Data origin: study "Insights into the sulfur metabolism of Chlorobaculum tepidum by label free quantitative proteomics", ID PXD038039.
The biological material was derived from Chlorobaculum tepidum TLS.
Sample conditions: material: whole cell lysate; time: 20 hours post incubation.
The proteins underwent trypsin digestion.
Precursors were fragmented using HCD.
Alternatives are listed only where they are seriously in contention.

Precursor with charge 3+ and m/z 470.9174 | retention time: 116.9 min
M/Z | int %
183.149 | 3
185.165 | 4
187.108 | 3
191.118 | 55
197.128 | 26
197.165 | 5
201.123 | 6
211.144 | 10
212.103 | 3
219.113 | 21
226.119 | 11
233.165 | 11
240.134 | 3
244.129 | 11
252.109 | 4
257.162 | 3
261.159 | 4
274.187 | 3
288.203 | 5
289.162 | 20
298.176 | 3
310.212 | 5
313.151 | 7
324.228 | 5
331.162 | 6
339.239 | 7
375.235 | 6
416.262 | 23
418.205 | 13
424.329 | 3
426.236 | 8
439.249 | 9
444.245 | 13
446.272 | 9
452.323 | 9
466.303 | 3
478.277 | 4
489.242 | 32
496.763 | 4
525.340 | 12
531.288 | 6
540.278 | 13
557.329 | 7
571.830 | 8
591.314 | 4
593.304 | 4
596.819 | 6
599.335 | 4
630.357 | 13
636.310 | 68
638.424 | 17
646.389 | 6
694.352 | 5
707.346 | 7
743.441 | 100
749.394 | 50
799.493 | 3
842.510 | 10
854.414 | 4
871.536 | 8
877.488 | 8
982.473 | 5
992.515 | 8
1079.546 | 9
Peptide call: AFISDKLFAEGGR
Estimated probability: 99%
PTMs: none
Chemical formula: C64H99N17O19
Calculated mass: 1409.7303 Da
Precursor error: +0.0 ppm
Share of listed intensity explained: 49%
Cleavages seen: 9 of 12
Source protein: Chlorosome protein J (csmJ, O68983)
Residues: 62-74
Taxon: Chlorobaculum tepidum
Assigned peaks:
mz,ion
636.310,y6
191.118,a2
749.394,y7
489.242,y5
219.113,b2
289.162,y3
444.245,int. ISDK
418.205,y4
540.278,y10++
244.129,int. DK
233.165,int. FI-CO
439.249,y8++
1079.546,y10
877.488,y8
992.515,y9
313.151,int. SDK-H2O
201.123,int. IS
331.162,int. SDK
596.819,y11++
261.159,int. FI
496.763,y9++
Probable second peptide in the scan: SVKPLIVNGVKPSIATVR, 4+, precursor 470.29. Ions: b2 187.108, y2 274.187, y3 375.235, y4 446.272, b5 525.340, b6 638.424, y6 646.389, y7 743.441, y8 871.536